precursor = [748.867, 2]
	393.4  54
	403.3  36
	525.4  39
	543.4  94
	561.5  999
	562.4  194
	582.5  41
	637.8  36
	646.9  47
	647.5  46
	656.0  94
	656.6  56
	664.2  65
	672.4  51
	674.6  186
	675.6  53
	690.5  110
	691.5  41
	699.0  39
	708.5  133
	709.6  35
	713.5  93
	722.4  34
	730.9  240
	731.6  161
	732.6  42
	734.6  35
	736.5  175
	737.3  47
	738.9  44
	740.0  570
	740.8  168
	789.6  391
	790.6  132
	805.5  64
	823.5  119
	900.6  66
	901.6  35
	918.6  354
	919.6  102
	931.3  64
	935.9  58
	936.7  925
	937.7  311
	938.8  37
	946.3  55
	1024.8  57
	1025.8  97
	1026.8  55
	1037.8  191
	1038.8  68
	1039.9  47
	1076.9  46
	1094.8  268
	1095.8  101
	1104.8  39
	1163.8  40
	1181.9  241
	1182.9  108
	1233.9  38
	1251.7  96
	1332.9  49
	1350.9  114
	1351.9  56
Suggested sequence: ADESGTFDIPAFVK (99%)
Theoretical neutral mass: 1495.7195 Da
Matched intensity: 77%
Bonds covered: 12 of 13
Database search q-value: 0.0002
Identified fragments: y3 (393.4), y5 (561.5), y6 (674.6), y7 (789.6), y8 (936.7), y9 (1037.8), y10 (1094.8), y11 (1181.9), y12^2+ (656.0), y13^2+ (713.5), b4 (403.3), b7 (708.5), b8 (823.5), b11 (1104.8), b12 (1251.7), b13 (1350.9), y6-H2O (656.6), y11-H2O (1163.8), b6-H2O (543.4), b7-H2O (690.5), b8-H2O (805.5), b9-H2O (918.6), b12-H2O (1233.9), b13-H2O (1332.9), p-H2O^2+ (740.0), y5 isotope (562.4), y6 isotope (675.6), b7-H2O isotope (691.5), b7 isotope (709.6), y7 isotope (790.6), b9-H2O isotope (919.6), y8 isotope (937.7), y9 isotope (1038.8), y10 isotope (1095.8), y11 isotope (1182.9), b13 isotope (1351.9)

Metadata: The sample was prepared from Selaginella moellendorffii. The sample: run type: fraction series; material: green tissue; extract: native protein extract, size exclusion chromatography; fraction: SEC fraction 23. Protein cleavage by trypsin. The instrument in this experiment was Orbitrap Fusion Lumos. Expect fragment mass errors of up to 0.5 m/z.